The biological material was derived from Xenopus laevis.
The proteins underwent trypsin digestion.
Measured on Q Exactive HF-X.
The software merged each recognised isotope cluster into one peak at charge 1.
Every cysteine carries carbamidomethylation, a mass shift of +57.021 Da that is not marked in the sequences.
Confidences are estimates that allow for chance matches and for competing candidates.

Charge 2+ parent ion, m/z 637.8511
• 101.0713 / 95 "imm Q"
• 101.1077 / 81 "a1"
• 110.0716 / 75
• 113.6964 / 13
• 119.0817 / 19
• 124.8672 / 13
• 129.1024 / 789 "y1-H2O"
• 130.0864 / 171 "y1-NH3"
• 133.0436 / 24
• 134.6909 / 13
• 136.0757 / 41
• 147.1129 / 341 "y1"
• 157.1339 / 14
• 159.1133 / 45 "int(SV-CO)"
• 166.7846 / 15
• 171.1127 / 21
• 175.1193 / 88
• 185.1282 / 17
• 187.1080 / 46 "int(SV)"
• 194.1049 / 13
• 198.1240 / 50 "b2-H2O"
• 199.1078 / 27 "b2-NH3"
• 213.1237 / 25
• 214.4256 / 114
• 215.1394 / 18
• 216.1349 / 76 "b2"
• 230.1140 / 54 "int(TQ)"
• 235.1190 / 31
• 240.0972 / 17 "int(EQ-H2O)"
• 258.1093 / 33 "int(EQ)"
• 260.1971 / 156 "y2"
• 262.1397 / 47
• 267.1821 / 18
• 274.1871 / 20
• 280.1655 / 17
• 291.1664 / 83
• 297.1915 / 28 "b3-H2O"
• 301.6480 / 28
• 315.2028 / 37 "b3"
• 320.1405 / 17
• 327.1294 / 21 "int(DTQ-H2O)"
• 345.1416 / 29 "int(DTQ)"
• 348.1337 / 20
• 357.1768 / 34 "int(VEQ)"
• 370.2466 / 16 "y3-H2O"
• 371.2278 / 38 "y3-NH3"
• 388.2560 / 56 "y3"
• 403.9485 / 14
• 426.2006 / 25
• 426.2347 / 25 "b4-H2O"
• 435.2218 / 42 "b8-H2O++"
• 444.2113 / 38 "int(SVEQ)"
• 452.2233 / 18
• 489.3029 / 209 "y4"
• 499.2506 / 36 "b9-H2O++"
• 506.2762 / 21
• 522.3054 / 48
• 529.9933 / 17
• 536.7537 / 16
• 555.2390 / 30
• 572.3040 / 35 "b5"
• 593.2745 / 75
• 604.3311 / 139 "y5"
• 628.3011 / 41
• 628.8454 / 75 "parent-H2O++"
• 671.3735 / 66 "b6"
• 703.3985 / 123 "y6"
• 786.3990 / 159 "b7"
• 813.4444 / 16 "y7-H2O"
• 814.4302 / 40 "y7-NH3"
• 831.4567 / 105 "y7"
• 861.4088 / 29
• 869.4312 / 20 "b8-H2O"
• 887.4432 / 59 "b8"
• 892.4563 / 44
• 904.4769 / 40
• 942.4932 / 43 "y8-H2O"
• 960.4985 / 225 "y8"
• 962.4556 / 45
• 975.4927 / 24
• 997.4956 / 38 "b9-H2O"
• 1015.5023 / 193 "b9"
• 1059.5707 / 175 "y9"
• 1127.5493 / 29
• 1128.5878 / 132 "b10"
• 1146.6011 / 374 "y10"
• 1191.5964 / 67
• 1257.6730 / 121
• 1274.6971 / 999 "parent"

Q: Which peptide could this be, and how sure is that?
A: KSVEQVDTQIK (very high, 99%)

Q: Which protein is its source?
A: Apolipoprotein A-IV (apoa4.S, Q6P7H6), residues 247 to 257 (other genes whose proteins hold it: 1).